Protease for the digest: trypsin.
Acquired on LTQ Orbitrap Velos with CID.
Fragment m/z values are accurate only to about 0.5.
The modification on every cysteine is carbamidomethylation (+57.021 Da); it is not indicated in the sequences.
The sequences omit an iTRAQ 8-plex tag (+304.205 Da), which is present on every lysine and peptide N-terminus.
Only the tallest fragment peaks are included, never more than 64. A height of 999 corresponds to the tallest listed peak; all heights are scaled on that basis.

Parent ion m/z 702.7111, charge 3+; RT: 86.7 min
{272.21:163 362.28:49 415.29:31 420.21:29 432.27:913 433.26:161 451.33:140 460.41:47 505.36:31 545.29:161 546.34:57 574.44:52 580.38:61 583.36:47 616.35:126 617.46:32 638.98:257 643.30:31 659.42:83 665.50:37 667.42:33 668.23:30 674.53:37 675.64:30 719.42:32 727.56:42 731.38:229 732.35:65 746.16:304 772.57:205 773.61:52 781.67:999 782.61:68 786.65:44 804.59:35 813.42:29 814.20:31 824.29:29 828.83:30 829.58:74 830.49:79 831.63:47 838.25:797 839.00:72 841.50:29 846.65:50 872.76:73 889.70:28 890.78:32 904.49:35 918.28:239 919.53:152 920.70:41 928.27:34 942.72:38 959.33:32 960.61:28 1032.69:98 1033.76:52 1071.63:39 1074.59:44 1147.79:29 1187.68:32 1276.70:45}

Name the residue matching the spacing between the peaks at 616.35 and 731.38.
Peak-to-peak difference 115.03; matches aspartate (D), residue mass 115.03.

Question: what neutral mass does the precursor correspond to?
2105.111 Da, i.e. (m/z − 1.00728) × 3.

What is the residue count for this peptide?
Length: 16 residues.

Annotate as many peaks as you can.
272.21 y2, 432.27 y3, 545.29 y4, 616.35 y5, 731.38 y6, 830.49 y7, 1074.59 y9, 1187.68 y10, 362.28 b1, 659.42 b4, 1032.69 b7, 1147.79 b8, 574.44 b8^2+, 1276.70 b9, 638.98 b9^2+, 746.16 b11^2+, 781.67 b12^2+, 838.25 b13^2+, 918.28 b14^2+, 813.42 y7-NH3, 772.57 b5 or b12-H2O^2+, 433.26 y3 M+1, 617.46 y5 M+1, 732.35 y6 M+1, 831.63 y7 M+1, 1033.76 b7 M+1

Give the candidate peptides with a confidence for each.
{"GPSLLFLDEVDALCPR": "99%"}